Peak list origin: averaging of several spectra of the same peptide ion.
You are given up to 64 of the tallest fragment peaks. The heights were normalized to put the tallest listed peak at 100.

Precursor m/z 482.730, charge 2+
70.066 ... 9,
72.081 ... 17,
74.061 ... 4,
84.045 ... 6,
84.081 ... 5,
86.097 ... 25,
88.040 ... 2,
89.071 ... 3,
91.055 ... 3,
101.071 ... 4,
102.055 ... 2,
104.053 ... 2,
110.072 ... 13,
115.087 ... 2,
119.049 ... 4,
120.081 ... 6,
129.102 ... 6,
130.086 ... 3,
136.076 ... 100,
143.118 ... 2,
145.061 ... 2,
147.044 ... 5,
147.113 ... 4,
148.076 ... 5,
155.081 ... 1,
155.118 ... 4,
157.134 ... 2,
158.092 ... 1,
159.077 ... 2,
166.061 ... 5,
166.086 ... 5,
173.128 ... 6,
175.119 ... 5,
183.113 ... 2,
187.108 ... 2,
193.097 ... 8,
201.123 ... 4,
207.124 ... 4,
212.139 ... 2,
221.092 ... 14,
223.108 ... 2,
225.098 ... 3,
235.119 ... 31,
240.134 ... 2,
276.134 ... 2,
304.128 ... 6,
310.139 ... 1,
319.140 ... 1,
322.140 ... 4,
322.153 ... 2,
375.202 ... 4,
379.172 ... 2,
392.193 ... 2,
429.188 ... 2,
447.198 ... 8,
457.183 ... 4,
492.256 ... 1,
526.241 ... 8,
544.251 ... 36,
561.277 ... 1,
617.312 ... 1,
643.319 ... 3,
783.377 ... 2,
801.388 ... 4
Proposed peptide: YGTVPHSGF (prob. 0.99)
Chemical formula: C45H61N11O13
Theoretical neutral mass: 963.4450 Da
Explained intensity: 73%
Fragment matches:
70.066 immonium P
72.081 immonium V
74.061 immonium T
110.072 immonium H
120.081 immonium F
136.076 immonium Y
145.061 int(SG)
148.076 y1-H2O
159.077 int(GT)
166.086 y1
173.128 int(TV-CO)
183.113 int(TV-H2O)
193.097 a2
201.123 int(TV)
207.124 int(PH-CO)
221.092 b2
223.108 y2
225.098 int(HS)
235.119 int(PH)
304.128 b3-H2O
310.139 y3
322.140 b3
322.153 int(PHS)
379.172 int(PHSG)
392.193 y8-H2O++
429.188 y4-H2O
447.198 y4
526.241 y5-H2O
544.251 y5
643.319 y6
783.377 y8-H2O
801.388 y8

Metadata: This sample is of Escherichia coli origin. Dissociation method: HCD.